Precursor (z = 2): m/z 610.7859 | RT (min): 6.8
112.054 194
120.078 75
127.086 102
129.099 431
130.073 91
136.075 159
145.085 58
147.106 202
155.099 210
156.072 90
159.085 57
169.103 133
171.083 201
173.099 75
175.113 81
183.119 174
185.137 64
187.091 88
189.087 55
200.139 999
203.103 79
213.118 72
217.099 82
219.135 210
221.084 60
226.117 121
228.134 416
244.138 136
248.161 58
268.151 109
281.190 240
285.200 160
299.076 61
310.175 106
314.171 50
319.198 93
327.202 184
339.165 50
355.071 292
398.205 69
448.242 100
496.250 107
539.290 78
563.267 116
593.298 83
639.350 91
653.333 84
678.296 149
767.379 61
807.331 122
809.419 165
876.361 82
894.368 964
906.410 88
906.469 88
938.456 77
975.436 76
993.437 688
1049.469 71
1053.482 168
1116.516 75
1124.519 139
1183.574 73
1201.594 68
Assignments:
ion	m/z
a2	200.139
b2	228.134
y2	248.161
b3-NH3	310.175
y3	319.198
b3	327.202
y4	448.242
y5	563.267
y6	678.296
y7	807.331
y8-H2O	876.361
y8	894.368
y9-H2O	975.436
y9	993.437
Potential peptides:
* NLVSEDDEATK, probability 99%
Modifications: none; Monoisotopic mass: 1219.5568 Da; Bonds covered: 8 of 10; Stretches of unproven order: N1-L2, T10-K11

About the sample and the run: Digestion was done with trypsin.